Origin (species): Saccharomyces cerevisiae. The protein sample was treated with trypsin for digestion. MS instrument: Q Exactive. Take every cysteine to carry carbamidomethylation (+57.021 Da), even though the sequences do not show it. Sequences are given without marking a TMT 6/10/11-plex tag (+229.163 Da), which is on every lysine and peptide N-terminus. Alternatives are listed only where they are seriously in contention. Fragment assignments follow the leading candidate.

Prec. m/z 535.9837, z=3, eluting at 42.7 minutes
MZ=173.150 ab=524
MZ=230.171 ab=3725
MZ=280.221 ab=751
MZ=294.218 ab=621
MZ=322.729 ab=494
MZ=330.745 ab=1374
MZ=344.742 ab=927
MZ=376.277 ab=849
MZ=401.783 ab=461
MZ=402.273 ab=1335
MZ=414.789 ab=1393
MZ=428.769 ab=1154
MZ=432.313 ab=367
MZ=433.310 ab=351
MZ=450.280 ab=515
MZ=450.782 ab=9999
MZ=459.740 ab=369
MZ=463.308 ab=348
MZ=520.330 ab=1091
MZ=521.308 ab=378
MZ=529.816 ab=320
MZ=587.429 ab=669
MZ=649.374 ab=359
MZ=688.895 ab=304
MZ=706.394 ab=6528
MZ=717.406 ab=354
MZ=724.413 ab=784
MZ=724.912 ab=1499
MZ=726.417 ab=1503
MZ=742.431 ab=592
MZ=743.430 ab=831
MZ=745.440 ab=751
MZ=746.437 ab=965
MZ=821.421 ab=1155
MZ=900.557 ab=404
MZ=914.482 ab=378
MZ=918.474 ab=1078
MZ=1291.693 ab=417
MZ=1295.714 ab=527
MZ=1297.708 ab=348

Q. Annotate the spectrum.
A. 230.17 = cleaved tag, 294.22 = b1++, 344.74 = b2++, 376.28 = y1, 450.78 = b4++, 459.74 = y7++, 463.31 = y2, 520.33 = y3, 587.43 = b1, 649.37 = y4, 706.39 = y5, 821.42 = y6, 900.56 = b4, 918.47 = y7

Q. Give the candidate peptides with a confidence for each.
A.
1) KTPN(+0.98)GEGSK (prob. 0.99)

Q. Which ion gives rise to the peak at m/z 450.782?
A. That's b4++ at m/z 450.782, in other words the first 4 residues (KTPN), charge 2+.